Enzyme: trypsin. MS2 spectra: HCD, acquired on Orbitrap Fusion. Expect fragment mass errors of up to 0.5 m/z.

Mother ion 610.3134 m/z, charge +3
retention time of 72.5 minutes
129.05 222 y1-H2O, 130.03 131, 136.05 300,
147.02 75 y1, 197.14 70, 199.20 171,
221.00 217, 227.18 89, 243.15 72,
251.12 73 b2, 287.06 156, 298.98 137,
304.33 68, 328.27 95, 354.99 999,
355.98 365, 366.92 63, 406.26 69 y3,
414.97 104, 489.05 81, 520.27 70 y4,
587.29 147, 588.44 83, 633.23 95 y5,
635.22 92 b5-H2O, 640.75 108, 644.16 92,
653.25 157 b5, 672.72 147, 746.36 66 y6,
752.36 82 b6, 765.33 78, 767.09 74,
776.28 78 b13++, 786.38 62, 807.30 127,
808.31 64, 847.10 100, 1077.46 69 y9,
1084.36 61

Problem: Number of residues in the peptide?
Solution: It has 15 residues.

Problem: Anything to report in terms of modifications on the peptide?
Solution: No, there is none to report.

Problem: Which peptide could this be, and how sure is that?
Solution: HLDWTVDTDLLNKMK
Confidence in the match: 99%
Alternative assignments: none close